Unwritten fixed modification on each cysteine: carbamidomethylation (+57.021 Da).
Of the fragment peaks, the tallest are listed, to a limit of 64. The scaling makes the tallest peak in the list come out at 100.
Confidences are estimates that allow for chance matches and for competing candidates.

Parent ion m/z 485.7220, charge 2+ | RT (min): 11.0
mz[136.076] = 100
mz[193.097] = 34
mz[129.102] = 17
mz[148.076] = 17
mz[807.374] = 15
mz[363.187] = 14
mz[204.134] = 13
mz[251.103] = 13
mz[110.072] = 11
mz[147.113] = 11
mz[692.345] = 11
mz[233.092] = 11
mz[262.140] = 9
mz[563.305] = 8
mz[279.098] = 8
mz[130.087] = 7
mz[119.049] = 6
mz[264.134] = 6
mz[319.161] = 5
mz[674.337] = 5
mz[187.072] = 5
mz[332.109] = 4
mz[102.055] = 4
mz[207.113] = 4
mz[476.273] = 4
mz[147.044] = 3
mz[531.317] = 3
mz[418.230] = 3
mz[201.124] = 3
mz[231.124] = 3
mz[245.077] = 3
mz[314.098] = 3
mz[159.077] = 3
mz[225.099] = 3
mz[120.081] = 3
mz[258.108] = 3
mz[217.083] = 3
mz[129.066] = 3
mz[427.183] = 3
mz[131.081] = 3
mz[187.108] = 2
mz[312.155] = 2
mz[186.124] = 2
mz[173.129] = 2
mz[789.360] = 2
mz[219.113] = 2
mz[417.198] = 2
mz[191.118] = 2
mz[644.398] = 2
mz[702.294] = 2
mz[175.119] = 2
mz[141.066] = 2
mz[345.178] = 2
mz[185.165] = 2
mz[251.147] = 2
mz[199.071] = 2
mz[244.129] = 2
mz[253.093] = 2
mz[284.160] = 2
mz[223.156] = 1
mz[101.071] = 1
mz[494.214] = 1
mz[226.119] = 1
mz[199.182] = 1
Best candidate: YDESLTDK (confident, 99%)
Modifications: none | Monoisotopic mass: 969.4291 Da | Precursor mass error: +0.4 ppm | Bonds covered: 7 of 7 | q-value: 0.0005 | Protein match: Hydroxymethylglutaryl-CoA synthase (ERG13, P54839) | Protein positions: 334-341 | Neutral mass: 969.429 Da | Order not fixed by the main ion series: none
Fragment assignments: y1 (147.113) | y2 (262.140) | y3 (363.187) | y4 (476.273) | y5 (563.305) | y6 (692.345) | y7 (807.374) | b2 (279.098) | y1-H2O (129.102) | y1-NH3 (130.087) | y2-H2O (244.129) | y3-H2O (345.178) | y6-H2O (674.337) | y7-H2O (789.360) | a2 (251.103) | int(SL-CO) (173.129) | int(ES-H2O) (199.071) | int(SL) (201.124) | int(ES) (217.083) | int(DE) (245.077) | int(DES-H2O) (314.098) | int(DES) (332.109) | int(SLTD) (417.198) | imm. E (102.055) | imm. Y (136.076)

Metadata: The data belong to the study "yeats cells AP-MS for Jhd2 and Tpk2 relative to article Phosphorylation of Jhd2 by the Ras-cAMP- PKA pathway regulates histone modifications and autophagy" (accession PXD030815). The sample material stems from Saccharomyces cerevisiae. The digestion used trypsin. Instrument: Q Exactive HF (fragmentation by HCD).